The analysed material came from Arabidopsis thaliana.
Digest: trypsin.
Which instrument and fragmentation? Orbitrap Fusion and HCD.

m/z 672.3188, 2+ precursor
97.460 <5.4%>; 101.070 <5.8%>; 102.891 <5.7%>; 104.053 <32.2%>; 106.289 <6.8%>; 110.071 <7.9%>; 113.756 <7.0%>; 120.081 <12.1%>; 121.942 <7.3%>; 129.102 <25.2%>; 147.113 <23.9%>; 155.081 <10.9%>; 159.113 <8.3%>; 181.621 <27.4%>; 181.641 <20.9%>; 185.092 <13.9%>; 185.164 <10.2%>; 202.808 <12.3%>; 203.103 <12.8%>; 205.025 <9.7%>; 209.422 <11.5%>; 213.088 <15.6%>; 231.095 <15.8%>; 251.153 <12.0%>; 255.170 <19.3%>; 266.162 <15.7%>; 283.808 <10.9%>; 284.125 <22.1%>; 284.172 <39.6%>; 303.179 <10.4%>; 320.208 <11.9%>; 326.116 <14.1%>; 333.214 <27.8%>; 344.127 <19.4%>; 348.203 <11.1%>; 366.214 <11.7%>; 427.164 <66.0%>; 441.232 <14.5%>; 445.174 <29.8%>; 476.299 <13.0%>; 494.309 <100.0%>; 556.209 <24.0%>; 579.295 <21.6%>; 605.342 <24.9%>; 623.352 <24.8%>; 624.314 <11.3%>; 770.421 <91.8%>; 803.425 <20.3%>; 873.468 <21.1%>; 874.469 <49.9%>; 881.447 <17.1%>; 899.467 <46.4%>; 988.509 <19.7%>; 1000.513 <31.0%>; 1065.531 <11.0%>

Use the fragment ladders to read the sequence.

The precursor ion at m/z 672.3188 carries charge 2+, so its neutral mass is 1342.623 Da.

We read the y series from the C-terminus, starting from water plus a proton (19.018):
y1 147.113: +128.095 = K
y2 284.172: +137.059 = H
y4 494.309: +210.137 = perhaps L/I + P (order unknown)
y5 623.352: +129.043 = E
y6 770.421: +147.069 = F
y7 899.467: +129.046 = E
y8 1000.513: +101.046 = T
From: last y ion; to: whole peptide (MH+); difference: 343.12 = an unassigned stretch

b series | from N-terminus | start H+ (1.007):
b2 213.088: +212.081 = perhaps D + P (order unknown)
b3 344.127: +131.039 = M
b4 445.174: +101.047 = T

So far the sequence reads <212.081>MTEFE<210.137>HK, with masses in place of the unread parts.

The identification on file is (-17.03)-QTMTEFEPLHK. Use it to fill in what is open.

(-17.03)-QT accounts for the 212.081 gap (calc. 212.080).
PL accounts for the 210.137 gap (calc. 210.137).
Total: 1342.623 Da calculated, 1342.623 Da from the precursor.

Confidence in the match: 99%
Annotated peaks:
101.070: immonium Q
104.053: immonium M
110.071: immonium H
120.081: immonium F
129.102: y1-H2O
147.113: y1
185.092: a2
213.088: b2
266.162: y2-H2O
284.172: y2
326.116: b3-H2O
344.127: b3
348.203: int. PLH
427.164: b4-H2O
441.232: y7-H2O^2
445.174: b4
476.299: y4-H2O
494.309: y4
556.209: b5-H2O
605.342: y5-H2O
623.352: y5
770.421: y6
881.447: y7-H2O
899.467: y7
1000.513: y8